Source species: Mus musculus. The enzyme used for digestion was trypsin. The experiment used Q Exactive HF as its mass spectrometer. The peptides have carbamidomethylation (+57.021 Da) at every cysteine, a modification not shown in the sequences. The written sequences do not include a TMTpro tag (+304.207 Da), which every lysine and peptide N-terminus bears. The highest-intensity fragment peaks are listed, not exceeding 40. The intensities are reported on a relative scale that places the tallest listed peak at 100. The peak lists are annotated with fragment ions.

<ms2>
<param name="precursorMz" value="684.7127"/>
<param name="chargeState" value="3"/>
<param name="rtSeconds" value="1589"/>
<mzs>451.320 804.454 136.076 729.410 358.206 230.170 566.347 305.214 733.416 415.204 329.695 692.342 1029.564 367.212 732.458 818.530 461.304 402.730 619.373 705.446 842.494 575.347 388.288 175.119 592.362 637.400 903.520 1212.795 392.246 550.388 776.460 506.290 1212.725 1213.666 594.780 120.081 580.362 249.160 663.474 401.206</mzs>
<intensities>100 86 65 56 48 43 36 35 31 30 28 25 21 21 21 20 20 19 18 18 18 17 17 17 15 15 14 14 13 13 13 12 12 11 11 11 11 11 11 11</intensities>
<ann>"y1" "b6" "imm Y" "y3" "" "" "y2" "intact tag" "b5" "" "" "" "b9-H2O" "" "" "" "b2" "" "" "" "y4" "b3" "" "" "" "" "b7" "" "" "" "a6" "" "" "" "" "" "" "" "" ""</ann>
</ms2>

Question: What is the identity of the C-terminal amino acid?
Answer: Lysine (K)

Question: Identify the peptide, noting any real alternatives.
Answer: GVNTGAVGSYIYDK
Reliability: 0.99

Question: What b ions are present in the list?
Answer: b2, b3, b5, b6 and b7.

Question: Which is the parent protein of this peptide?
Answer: Cysteine-rich protein 2 (Crip2, Q9DCT8), residues 187 to 200.

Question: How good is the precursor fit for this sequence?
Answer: The m/z should be 684.7134 in theory, so the error is -1.1 ppm.